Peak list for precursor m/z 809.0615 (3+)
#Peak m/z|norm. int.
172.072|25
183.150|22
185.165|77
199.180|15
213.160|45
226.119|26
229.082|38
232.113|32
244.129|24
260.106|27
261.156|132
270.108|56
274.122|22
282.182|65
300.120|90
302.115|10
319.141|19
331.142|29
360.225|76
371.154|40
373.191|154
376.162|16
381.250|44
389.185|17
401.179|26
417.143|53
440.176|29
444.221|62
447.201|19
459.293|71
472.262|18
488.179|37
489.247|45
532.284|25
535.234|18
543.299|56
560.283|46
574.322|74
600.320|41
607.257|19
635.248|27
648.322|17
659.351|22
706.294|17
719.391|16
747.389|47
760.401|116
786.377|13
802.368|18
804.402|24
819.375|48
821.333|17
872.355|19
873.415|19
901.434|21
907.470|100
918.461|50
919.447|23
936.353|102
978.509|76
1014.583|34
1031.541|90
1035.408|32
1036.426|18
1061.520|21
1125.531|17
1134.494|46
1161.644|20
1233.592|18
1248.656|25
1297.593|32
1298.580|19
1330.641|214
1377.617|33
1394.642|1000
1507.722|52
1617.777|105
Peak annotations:
* 172.072 = int GN
* 185.165 = a2
* 213.160 = b2
* 232.113 = int C[Carbamidomethyl]V-CO
* 244.129 = y2-NH3
* 260.106 = int C[Carbamidomethyl]V
* 261.156 = y2
* 270.108 = int PGD
* 274.122 = int LC[Carbamidomethyl]
* 302.115 = int WD
* 319.141 = int FGN
* 331.142 = int C[Carbamidomethyl]VA
* 360.225 = y3
* 373.191 = b3
* 376.162 = int GFGN
* 417.143 = int PGDM[Oxidation]
* 459.293 = y4
* 472.262 = b4
* 488.179 = int PGDM[Oxidation]A
* 543.299 = b5
* 574.322 = y5
* 600.320 = b6
* 635.248 = int PGDM[Oxidation]AF
* 719.391 = a7
* 747.389 = b7
* 760.401 = y6
* 804.402 = b8
* 901.434 = b9-NH3
* 907.470 = y7
* 918.461 = b9
* 978.509 = y8
* 1031.541 = b10
* 1125.531 = y9
* 1233.592 = y11-CH4SO
* 1297.593 = y11
* 1330.641 = y12-CH4SO
* 1377.617 = y12-NH3
* 1394.642 = y12
* 1507.722 = y13
Candidates, best first:
  VLC[Carbamidomethyl]VAGFGNLPGDM[Oxidation]AFWDVVNK [almost certain, 99%]
Modified residues: carbamidomethylation on C3 and oxidation on M14 | Chemical formula: C110H165N27O31S2 | Matched intensity: 70% | Backbone bonds with an ion: 18 of 21 | Residues the ladder does not order: V1-L2, G12-D13, N21-K22

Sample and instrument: The sample was taken from Arabidopsis thaliana. The sample: strain: Col-0; material: root; treatment: biotin 150 µM, 1 h; extract: streptavidin pull-down of biotinylated proteins. Peptides were produced with trypsin as the protease. Source instrument: Q Exactive HF. These are deconvoluted peaks, so an ion of higher charge, the precursor included, can appear at its 1+ m/z.